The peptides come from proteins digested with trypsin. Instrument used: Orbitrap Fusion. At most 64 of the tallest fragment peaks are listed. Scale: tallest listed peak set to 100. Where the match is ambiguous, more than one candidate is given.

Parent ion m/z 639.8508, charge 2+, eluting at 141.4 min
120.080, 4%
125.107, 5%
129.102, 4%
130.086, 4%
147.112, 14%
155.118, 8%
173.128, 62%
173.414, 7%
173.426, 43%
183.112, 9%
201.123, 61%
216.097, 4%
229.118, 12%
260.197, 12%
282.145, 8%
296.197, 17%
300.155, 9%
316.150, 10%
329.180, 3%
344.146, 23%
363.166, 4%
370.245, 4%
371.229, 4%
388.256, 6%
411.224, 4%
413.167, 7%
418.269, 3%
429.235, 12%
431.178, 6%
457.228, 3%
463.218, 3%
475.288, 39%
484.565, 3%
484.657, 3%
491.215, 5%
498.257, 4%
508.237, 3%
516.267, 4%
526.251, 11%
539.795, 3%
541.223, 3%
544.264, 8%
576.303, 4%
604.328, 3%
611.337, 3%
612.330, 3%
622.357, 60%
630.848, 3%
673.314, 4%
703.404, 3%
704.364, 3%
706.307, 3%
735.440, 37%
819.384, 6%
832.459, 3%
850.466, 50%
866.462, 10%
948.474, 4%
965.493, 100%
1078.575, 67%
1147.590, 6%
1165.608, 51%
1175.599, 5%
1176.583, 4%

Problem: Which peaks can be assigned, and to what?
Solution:
y1 +K	147.112
y2 +I	260.197
y3 +Q	388.256
y4 +S	475.288
y5 +F	622.357
y6 +L	735.440
y7 +D	850.466
y8 +D	965.493
y9 +L	1078.575
y9^2+	539.795
y10 +S	1165.608
b2 +LS	201.123
b4 +LD	429.235
b5 +D	544.264
y1-H2O	129.102
y1-NH3	130.086
y3-H2O	370.245
y3-NH3	371.229
y7-H2O	832.459
y8-NH3	948.474
y10-H2O	1147.590
b2-H2O	183.112
b3-H2O	296.197
b4-H2O	411.224
b5-H2O	526.251
a2	173.128
a5	516.267
parent-H2O^2+	630.848
int. SQ	216.097
int. LD	229.118
int. SLD	316.150
int. SQI	329.180
int. LDD	344.146
int. FSQ	363.166
int. SLDD	431.178
int. LDDL	457.228
int. DLFS	463.218
int. DDLF	491.215
Imm-F	120.080

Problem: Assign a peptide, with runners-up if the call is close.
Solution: LSLDDLFSQIK
Estimated probability: 0.99